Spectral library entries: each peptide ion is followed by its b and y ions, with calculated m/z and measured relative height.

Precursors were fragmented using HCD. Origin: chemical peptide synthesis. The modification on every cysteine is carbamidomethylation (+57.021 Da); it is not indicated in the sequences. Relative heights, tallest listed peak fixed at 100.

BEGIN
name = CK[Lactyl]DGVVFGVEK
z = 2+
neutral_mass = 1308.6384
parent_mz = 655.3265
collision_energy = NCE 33
Peak m/z;INTENSITY;annotation
147.113;100;y1
432.245;16;y4
579.314;13;y5
276.155;12;y2
678.382;9;y6
949.499;8;y9
533.202;5;b4
834.472;4;y8
517.752;3;b9++
END

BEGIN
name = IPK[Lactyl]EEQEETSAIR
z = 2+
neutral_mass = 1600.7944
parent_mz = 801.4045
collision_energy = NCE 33
Peak m/z;INTENSITY;annotation
744.862;100;y12++
1191.549;49;y10
175.119;33;y1
1391.665;28;y11
1062.506;28;y9
933.464;18;y8
411.260;16;b3
805.405;13;y7
676.362;9;y6
547.320;9;y5
1488.718;7;y12
696.336;6;y11++
540.303;6;b4
211.144;5;b2
669.345;4;b5
446.272;4;y4
359.240;2;y3
288.203;2;y2
528.248;2;b8++
END

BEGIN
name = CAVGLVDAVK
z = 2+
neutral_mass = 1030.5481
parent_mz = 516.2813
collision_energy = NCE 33
Peak m/z;INTENSITY;annotation
701.419;100;y7
232.075;97;b2
800.488;75;y8
147.113;45;y1
331.143;37;b3
432.245;23;y4
531.314;22;y5
317.218;21;y3
871.525;15;y9
644.398;13;y6
246.181;11;y2
501.249;4;b5
388.165;3;b4
END

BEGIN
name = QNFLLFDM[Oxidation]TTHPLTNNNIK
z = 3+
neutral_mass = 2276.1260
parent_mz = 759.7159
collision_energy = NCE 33
Peak m/z;INTENSITY;annotation
913.510;100;y8
831.401;36;y14++
243.109;33;b2
390.177;25;b3
887.943;23;y15++
1050.569;18;y9
147.113;17;y1
703.373;16;y6
757.867;12;y13++
944.485;10;y16++
700.354;9;y12++
374.240;9;y3
1252.664;9;y11
1151.617;8;y10
260.197;8;y2
816.457;7;y7
488.283;7;y4
457.259;6;y8++
602.326;6;y5
525.788;6;y9++
503.261;6;b4
1018.019;4;y17++
616.345;4;b5
1514.727;3;y13
626.836;3;y11++
576.312;1;y10++
END

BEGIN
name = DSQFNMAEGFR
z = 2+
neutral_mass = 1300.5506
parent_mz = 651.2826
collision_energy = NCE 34
Peak m/z;INTENSITY;annotation
971.440;100;y8
824.372;99;y7
579.289;67;y5
175.119;53;y1
710.329;50;y6
379.209;46;y3
508.251;34;y4
331.125;15;b3
203.066;14;b2
290.148;7;y5++
478.193;7;b4
1099.499;6;y9
322.187;4;y2
723.277;3;b6
END

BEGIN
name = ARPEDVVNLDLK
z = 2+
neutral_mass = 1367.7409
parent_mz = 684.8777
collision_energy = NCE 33
Peak m/z;INTENSITY;annotation
1109.559;100;b10
260.197;38;y2
147.113;35;y1
881.448;25;b8
767.405;20;b7
668.336;19;b6
569.268;16;b5
1222.643;12;b11
1141.610;9;y10
228.146;9;b2
375.224;8;y3
994.532;6;b9
571.309;5;y10++
602.351;5;y5
441.227;5;b8++
488.308;4;y4
800.488;3;y7
384.206;3;b7++
454.241;3;b4
497.769;3;b9++
915.515;2;y8
701.419;2;y6
334.672;1;b6++
555.283;1;b10++
1044.557;1;y9
649.359;1;y11++
458.261;1;y8++
END

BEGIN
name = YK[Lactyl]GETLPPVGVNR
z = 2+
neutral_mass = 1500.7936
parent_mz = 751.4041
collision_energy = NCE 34
Peak m/z;INTENSITY;annotation
738.426;100;y7
1138.621;64;y11
952.557;20;y9
364.187;17;b2
175.119;14;y1
851.510;12;y8
421.208;9;b3
641.373;9;y6
445.252;7;y4
1081.600;6;y10
550.251;4;b4
289.162;4;y2
369.716;2;y7++
1338.738;2;y12
669.872;1;y12++
END

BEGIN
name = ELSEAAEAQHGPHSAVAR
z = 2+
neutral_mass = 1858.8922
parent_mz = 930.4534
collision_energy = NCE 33
Peak m/z;INTENSITY;annotation
794.427;100;y8
931.486;74;y9
1130.581;52;y11
737.405;41;y7
1330.661;34;y13
1059.544;32;y10
1259.624;31;y12
175.119;22;y1
809.390;22;y16++
1401.698;20;y14
503.294;20;y5
701.353;19;y14++
246.156;14;y2
665.834;13;y13++
565.794;12;y11++
1617.773;11;y16
1066.480;10;b10
765.874;10;y15++
416.262;9;y4
865.932;8;y17++
801.362;8;b8
630.316;8;y12++
601.283;7;b6
330.166;7;b3
243.134;7;b2
1530.741;7;y15
1357.613;6;b13
466.246;6;y9++
530.246;6;b5
459.209;5;b4
730.325;5;b7
1123.501;4;b11
345.224;4;y3
END

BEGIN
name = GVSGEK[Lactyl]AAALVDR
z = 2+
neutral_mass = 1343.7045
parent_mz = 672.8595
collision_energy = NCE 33
Peak m/z;INTENSITY;annotation
175.119;100;y1
157.097;43;b2
715.410;42;y7
644.373;35;y6
915.526;22;y8
301.151;19;b4
1188.622;14;y11
573.336;11;y5
1101.590;11;y10
244.129;9;b3
502.298;8;y4
389.214;5;y3
290.146;5;y2
772.384;4;b8
END

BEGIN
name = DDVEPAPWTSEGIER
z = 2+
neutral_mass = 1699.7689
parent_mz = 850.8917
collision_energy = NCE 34
Peak m/z;INTENSITY;annotation
175.119;100;y1
1242.611;68;y11
1074.521;48;y9
330.130;29;b3
791.389;27;y7
621.809;27;y11++
231.061;19;b2
537.764;18;y9++
304.162;15;y2
1145.559;14;y10
END

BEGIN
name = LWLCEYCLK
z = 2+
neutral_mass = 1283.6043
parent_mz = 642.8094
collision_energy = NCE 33
Peak m/z;INTENSITY;annotation
985.448;100;y7
872.364;60;y6
300.171;55;b2
147.113;31;y1
420.228;28;y3
260.197;27;y2
583.291;21;y4
712.333;21;y5
1171.527;10;y8
493.228;5;y7++
END